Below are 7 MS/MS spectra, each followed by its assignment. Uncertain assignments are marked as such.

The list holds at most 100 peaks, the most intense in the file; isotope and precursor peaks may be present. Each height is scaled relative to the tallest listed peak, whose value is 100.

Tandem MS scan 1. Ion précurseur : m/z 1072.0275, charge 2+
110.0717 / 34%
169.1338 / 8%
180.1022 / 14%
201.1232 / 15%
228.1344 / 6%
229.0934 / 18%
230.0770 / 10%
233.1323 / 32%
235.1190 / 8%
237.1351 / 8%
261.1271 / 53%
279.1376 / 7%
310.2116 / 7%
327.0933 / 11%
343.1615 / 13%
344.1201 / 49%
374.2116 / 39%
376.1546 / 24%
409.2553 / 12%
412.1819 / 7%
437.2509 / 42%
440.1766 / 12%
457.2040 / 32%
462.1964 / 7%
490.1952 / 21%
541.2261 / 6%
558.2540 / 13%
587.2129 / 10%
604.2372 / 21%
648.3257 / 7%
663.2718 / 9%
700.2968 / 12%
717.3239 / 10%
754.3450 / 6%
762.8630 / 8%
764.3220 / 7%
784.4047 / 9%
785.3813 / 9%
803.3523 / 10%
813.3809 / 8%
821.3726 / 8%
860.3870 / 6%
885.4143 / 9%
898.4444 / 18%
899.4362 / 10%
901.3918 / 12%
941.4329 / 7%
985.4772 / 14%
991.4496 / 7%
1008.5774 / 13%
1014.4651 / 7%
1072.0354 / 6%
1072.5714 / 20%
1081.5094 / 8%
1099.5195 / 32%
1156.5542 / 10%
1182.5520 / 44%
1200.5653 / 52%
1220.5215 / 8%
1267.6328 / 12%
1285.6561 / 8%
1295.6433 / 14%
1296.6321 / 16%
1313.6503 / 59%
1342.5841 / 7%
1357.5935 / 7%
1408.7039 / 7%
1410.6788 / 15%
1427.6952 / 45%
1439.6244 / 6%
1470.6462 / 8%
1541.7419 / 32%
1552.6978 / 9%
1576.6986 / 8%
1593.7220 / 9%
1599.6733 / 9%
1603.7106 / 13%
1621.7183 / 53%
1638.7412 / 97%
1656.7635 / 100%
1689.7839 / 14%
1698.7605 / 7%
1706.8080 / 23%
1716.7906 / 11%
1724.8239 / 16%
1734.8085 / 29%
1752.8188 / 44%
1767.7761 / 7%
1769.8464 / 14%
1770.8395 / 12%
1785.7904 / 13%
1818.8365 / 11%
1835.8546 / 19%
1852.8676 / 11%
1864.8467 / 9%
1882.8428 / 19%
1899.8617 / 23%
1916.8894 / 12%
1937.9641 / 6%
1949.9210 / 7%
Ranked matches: unknown

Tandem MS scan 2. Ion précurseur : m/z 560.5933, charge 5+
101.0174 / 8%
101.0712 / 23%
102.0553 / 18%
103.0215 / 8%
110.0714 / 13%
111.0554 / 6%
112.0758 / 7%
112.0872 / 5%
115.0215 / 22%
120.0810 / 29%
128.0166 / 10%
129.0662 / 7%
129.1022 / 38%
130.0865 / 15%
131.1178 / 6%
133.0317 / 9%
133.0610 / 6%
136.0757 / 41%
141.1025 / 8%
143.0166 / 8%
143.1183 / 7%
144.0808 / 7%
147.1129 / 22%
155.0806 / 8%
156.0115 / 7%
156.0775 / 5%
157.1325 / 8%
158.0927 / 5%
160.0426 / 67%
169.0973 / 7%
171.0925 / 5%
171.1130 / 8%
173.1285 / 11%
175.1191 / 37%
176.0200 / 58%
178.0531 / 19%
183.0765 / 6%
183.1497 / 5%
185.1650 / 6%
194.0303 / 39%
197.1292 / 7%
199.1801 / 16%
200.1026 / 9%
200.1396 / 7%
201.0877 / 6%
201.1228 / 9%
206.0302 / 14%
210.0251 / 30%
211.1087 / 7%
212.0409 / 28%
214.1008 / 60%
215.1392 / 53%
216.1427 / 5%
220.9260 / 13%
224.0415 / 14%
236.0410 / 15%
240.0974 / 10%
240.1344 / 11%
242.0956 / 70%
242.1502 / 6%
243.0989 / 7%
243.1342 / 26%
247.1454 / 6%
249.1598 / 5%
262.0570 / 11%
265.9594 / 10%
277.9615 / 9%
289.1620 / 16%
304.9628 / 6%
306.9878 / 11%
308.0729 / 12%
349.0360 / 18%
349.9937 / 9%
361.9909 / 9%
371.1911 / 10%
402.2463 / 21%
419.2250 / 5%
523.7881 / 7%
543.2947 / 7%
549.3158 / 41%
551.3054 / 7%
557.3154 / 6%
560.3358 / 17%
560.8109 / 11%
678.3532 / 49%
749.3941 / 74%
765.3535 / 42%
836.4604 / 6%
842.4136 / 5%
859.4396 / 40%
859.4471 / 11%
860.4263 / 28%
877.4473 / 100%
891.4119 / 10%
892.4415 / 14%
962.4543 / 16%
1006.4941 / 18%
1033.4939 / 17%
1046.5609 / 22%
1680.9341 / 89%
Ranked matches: no confident match

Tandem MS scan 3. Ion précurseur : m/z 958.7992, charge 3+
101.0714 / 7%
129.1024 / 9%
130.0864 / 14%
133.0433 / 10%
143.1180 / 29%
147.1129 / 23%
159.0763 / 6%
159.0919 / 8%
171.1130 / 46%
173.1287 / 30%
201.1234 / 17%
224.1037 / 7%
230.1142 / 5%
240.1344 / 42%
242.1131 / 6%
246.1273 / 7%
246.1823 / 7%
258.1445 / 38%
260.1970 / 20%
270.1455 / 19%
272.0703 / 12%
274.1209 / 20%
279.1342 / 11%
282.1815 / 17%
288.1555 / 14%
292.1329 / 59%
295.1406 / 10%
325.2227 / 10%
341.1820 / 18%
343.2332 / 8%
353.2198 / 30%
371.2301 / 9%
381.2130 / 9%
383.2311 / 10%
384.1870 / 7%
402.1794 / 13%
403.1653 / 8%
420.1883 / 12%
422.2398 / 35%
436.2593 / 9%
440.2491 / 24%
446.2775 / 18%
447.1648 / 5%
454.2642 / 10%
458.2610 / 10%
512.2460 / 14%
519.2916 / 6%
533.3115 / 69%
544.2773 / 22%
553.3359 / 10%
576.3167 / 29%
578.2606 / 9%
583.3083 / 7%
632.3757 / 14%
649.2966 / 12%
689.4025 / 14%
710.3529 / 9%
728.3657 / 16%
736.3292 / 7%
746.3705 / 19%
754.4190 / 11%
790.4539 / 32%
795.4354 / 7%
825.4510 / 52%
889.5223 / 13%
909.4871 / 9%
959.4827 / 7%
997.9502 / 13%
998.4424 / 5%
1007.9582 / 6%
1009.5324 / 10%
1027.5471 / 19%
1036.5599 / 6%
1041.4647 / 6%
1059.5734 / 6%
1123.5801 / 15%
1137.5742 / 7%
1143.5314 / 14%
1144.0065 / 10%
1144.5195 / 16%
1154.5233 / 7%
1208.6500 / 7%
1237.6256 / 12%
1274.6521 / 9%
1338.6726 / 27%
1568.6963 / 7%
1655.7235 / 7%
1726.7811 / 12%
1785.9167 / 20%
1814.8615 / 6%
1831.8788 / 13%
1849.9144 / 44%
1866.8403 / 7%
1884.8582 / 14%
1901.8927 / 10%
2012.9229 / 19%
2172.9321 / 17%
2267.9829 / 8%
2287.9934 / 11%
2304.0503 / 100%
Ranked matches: no peptide assigned

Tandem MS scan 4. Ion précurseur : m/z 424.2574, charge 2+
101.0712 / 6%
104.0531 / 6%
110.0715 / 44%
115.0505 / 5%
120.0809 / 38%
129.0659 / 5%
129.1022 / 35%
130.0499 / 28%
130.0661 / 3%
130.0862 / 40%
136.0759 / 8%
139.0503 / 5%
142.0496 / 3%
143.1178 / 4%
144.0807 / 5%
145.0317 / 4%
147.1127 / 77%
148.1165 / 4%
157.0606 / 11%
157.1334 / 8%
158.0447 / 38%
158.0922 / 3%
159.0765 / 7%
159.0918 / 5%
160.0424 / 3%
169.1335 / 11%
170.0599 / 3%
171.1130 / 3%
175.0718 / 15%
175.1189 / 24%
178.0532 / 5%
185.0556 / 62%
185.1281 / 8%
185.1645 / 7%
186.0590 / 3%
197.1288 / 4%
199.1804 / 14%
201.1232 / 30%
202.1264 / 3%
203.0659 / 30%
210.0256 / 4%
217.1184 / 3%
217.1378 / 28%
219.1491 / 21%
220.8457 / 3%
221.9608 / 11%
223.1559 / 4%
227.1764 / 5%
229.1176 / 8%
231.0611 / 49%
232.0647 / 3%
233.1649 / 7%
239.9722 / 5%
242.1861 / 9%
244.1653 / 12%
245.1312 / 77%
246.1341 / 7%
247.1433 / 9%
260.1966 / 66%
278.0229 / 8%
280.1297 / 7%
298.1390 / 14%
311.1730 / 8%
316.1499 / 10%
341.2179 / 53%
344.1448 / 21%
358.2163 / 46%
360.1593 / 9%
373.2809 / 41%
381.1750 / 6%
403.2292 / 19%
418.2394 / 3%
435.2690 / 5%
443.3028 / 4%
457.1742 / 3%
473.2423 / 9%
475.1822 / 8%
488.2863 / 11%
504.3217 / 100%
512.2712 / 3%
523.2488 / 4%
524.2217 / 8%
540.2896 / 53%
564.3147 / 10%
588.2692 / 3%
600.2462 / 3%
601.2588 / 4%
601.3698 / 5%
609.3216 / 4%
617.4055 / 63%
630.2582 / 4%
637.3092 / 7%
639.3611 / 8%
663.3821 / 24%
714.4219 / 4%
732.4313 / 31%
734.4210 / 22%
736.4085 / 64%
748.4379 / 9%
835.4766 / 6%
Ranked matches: unknown

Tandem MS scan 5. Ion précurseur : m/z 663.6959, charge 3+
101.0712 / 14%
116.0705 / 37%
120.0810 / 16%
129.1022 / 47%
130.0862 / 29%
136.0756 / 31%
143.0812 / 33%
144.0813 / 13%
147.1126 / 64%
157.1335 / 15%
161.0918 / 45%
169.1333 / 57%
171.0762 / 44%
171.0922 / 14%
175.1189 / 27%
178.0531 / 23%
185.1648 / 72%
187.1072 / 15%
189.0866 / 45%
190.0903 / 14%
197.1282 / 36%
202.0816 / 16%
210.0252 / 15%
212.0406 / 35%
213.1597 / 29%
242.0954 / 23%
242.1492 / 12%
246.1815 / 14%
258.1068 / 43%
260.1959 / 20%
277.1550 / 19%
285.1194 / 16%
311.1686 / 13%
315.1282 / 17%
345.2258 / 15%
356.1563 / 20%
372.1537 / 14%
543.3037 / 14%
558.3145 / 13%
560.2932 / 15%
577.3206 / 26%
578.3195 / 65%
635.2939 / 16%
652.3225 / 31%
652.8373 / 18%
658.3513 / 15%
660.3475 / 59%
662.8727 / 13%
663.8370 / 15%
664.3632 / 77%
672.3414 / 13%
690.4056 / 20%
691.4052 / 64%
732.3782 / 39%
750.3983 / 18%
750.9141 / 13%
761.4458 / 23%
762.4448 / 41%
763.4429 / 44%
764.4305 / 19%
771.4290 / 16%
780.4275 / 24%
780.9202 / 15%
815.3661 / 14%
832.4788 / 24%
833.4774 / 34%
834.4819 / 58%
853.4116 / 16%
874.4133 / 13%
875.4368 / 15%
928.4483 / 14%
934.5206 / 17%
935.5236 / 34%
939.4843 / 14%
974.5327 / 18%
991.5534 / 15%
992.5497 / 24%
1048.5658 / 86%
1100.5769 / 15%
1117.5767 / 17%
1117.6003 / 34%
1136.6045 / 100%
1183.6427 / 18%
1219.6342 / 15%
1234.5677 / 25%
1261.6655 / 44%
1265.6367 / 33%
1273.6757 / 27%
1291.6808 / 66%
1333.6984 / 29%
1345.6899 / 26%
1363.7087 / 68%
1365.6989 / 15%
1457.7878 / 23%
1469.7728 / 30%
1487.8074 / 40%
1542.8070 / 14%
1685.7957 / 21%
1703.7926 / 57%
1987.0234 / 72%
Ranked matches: not identified

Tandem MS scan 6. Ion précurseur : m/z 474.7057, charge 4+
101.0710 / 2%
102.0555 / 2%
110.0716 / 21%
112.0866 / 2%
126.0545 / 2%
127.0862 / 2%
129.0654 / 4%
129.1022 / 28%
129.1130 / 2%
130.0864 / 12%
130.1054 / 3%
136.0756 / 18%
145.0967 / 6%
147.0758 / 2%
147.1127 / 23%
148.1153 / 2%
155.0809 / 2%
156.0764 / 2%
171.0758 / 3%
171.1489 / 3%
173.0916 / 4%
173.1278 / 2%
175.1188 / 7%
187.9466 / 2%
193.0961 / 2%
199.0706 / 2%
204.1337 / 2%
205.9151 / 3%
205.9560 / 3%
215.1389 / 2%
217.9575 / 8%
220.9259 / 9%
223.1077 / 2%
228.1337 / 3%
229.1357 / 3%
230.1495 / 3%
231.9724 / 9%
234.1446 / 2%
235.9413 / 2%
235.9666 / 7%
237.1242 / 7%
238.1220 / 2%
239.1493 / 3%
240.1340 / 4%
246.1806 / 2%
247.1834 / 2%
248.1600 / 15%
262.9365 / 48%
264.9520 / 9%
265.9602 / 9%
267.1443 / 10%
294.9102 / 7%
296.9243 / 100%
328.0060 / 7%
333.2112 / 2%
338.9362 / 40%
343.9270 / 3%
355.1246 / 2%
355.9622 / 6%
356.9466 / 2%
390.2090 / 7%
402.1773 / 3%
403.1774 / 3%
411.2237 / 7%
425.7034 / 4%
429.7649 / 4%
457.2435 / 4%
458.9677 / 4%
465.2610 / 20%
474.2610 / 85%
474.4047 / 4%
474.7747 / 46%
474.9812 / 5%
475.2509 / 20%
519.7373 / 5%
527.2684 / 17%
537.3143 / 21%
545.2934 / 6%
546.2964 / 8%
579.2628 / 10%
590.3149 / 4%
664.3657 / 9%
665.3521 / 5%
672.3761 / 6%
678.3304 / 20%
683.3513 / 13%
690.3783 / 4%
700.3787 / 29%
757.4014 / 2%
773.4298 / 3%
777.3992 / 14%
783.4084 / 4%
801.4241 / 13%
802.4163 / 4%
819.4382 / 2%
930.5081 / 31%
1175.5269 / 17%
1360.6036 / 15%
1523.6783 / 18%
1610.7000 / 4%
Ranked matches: none found

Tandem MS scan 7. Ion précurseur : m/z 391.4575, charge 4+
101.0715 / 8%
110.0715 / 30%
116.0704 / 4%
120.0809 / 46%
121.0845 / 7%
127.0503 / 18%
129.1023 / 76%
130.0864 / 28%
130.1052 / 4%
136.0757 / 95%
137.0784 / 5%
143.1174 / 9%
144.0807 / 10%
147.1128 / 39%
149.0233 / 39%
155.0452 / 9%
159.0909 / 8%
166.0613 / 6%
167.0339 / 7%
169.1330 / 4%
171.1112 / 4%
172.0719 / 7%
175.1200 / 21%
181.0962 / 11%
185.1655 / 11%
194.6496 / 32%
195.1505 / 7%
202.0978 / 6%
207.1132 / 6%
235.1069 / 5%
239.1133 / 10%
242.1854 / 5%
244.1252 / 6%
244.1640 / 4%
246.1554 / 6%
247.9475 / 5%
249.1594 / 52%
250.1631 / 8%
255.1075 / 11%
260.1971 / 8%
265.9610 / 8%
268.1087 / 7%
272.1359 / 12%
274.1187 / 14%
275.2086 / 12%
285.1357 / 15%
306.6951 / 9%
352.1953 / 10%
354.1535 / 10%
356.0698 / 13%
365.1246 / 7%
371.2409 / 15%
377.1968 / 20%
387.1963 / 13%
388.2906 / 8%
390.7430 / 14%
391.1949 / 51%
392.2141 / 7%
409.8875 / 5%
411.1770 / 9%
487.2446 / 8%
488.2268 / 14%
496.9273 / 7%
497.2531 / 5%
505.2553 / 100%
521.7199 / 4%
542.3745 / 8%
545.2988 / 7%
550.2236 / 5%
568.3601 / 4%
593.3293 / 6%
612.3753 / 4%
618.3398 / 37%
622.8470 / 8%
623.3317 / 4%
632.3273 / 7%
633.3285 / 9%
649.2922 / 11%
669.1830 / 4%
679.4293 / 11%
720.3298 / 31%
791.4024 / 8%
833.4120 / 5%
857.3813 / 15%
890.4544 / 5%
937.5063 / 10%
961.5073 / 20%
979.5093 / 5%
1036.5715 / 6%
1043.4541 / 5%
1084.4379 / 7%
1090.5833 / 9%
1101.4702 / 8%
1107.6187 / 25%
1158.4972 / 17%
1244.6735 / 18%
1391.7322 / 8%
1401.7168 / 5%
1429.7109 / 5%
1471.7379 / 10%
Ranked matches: unidentified

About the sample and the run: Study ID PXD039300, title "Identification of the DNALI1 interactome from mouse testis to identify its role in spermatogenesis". The sample originates from Mus musculus. Recorded for this sample: material: testis; genotype: Dnali1 knockout; treatment: anti-DNALI1 immunoprecipitation; extract: anti-DNALI1 immunoprecipitate; method: Orbitrap Fusion HCD DDA. Digest: trypsin. The software merged each recognised isotope cluster into one peak at charge 1.